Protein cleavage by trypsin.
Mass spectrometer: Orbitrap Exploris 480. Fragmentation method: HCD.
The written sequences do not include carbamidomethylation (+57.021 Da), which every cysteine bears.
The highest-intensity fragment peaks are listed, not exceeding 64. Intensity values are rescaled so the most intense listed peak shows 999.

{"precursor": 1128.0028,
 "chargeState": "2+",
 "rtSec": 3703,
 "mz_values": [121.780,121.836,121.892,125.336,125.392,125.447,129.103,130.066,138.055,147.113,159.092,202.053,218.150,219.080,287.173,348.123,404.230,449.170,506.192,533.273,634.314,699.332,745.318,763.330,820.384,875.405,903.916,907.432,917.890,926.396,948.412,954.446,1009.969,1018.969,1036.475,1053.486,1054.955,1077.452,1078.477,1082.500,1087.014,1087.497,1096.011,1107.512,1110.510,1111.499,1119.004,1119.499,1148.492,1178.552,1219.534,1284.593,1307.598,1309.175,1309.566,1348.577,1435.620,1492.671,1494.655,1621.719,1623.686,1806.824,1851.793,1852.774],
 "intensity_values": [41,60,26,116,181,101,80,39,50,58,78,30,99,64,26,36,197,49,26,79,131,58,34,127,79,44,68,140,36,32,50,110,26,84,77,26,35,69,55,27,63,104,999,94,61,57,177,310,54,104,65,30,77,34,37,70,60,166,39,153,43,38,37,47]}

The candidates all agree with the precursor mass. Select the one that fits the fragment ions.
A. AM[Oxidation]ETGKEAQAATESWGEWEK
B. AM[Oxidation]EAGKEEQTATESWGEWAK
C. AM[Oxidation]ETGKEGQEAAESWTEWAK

C, i.e. AM[Oxidation]ETGKEGQEAAESWTEWAK.

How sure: secure, 99%
Annotation: 1119.499 (parent-NH3^2), 404.230 (y3), 1119.004 (parent-H2O^2), 1492.671 (y13), 1621.719 (y14), 907.432 (y7), 634.314 (y5), 763.330 (b7), 954.446 (y17^2), 1178.552 (y10), 218.150 (y2), 1107.512 (y9), 1018.969 (y18^2), 129.103 (y1-H2O), 533.273 (y4), 159.092 (Imm-W), 1036.475 (y8), 1307.598 (y11), 1348.577 (b13), 1077.452 (b10), 903.916 (y16^2), 1219.534 (b12), 219.080 (b2), 1435.620 (b14), 699.332 (b7-CH4SO), 147.113 (y1), 1148.492 (b11), 948.412 (b9), 449.170 (b4), 875.405 (y15^2), 1806.824 (y16), 1851.793 (b17), 348.123 (b3), 1054.955 (b19^2), 745.318 (b7-H2O), 926.396 (b17^2), 287.173 (internal-TGK), 1009.969 (y18-H2O^2), 506.192 (b5)